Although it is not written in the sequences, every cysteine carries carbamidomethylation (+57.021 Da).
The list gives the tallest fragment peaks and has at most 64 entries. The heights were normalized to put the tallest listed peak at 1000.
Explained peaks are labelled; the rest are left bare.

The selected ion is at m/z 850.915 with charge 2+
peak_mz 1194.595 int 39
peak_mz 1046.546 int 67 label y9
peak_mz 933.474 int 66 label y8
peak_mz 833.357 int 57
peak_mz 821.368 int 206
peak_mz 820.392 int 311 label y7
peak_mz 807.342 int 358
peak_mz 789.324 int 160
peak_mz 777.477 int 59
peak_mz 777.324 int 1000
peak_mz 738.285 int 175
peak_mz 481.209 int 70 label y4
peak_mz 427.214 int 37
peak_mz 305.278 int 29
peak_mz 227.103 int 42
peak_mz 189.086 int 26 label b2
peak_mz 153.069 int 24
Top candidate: STSTMFLLPEISSCK 0.90
Modifications: only the fixed ones | Molecular formula: C73H121N17O25S2 | Share of listed intensity explained: 20% | Cleavages seen: 5 of 14 | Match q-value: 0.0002 | Source protein: U6 small nuclear RNA (adenine-(43)-N(6))-methyltransferase (LOC113499038, A0A7E5W3T1) | Observed mass: 1699.815 Da | Order not shown by the fragments: S1-T2, S3-F6, P9-I11, S12-K15

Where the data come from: The study covers Spodoptera frugiperda and Trichoplusia ni. Conditions of this sample: strain: High Five; material: cells; extract: tryptic peptides, high pH reversed-phase prefractionated; method: MaxQuant Andromeda peak list, HCD FTMS. Enzymatic digestion was performed using trypsin. Where isotope peaks gave a fragment's charge, it was converted to its singly charged m/z.